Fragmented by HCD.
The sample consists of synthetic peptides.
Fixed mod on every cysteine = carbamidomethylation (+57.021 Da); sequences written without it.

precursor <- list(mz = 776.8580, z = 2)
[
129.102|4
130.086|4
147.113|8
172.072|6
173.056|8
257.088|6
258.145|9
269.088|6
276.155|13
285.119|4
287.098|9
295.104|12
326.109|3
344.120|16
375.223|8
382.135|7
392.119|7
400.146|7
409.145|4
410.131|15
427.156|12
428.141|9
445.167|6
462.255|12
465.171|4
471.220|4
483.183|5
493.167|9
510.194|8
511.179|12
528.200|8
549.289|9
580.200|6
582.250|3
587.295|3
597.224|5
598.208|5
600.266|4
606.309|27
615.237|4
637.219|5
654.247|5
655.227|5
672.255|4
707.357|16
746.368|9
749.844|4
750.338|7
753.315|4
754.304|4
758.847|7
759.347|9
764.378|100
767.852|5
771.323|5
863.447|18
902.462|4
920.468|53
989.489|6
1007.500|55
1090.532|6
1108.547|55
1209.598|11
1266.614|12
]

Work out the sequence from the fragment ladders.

The precursor's neutral mass is 1551.701 Da, given m/z 776.8580 and charge 2+.

The y ions, taken from the C-terminus, build up from water plus a proton (19.018):
y1 147.113: +128.095 = K
y2 276.155: +129.042 = E
y3 375.223: +99.068 = V
y4 462.255: +87.032 = S
y5 549.289: +87.034 = S
y6 606.309: +57.020 = G
y7 707.357: +101.048 = T
y8 764.378: +57.021 = G
y9 863.447: +99.069 = V
y10 920.468: +57.021 = G
y11 1007.500: +87.032 = S
y12 1108.547: +101.047 = T
y13 1209.598: +101.051 = T
y14 1266.614: +57.016 = G
From the last y ion to the whole peptide (MH+): 286.09 = an unread stretch

b ions in order from the N-terminus, measured from a proton (1.007):
b2 173.056: +172.049 = a gap that fits D + G (order open)
b3 287.098: +114.042 = N
b4 344.120: +57.022 = G
b5 445.167: +101.047 = T

So far the sequence reads [172.049]NGTTSGVGTGSSVEK, with masses in place of the unread parts.

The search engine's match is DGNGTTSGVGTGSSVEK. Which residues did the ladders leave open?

Gap 172.049 -> DG (172.048)
Whole peptide: calculated 1551.701 Da, measured 1551.701.

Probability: 99%
Marked peaks: 129.102 y1-H2O; 130.086 y1-NH3; 147.113 y1; 172.072 int(GN); 173.056 b2; 258.145 y2-H2O; 269.088 b3-H2O; 276.155 y2; 287.098 b3; 326.109 b4-H2O; 344.120 b4; 375.223 y3; 427.156 b5-H2O; 428.141 b5-NH3; 445.167 b5; 462.255 y4; 528.200 b6-H2O; 549.289 y5; 606.309 y6; 615.237 b7-H2O; 672.255 b8-H2O; 707.357 y7; 746.368 y8-H2O; 764.378 y8; 767.852 prec-H2O 2+; 771.323 b9-H2O; 863.447 y9; 902.462 y10-H2O; 920.468 y10; 989.489 y11-H2O; 1007.500 y11; 1090.532 y12-H2O; 1108.547 y12; 1209.598 y13; 1266.614 y14